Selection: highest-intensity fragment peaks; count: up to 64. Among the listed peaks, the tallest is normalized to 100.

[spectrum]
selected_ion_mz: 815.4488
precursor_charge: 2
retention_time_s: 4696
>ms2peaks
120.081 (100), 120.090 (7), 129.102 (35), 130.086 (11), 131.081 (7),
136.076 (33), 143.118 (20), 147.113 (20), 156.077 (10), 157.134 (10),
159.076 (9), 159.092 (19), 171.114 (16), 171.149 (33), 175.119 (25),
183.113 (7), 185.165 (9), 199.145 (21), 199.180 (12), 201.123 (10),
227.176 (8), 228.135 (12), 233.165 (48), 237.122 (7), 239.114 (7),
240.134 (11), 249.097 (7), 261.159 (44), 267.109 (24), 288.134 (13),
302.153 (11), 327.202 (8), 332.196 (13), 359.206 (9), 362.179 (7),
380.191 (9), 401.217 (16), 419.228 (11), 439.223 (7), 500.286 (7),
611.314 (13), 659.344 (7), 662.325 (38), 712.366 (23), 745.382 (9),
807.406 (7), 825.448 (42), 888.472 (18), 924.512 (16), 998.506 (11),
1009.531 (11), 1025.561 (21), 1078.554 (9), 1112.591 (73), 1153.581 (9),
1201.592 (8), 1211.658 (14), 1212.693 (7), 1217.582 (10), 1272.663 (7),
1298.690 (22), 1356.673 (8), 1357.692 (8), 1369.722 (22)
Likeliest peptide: FLASVSTVLTSK[+58.0055]YR
Reliability: 0.70
Could also be: none
Ions assigned: immonium F 120.081; internal-AS-CO 131.081; immonium Y 136.076; internal-AS 159.076; y1+ 175.119; internal-TV-H2O 183.113; internal-TV 201.123; a2+ 233.165; b2+ 261.159; b3+ 332.196; b4-H2O+ 401.217; b4+ 419.228; b5-H2O+ 500.286; y4+ 611.314; y5+ 712.366; y6+ 825.448; y7+ 924.512; y8+ 1025.561; y9+ 1112.591; y10+ 1211.658; y11+ 1298.690; y12+ 1369.722

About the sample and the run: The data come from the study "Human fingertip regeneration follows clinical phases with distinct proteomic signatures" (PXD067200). Organism(s): Homo sapiens. Experimental condition: material: wound fluid; clinical group: fingertip amputation wound; treatment: silicone finger cap. Proteolysis: trypsin. The mass spectrometer was Q Exactive HF.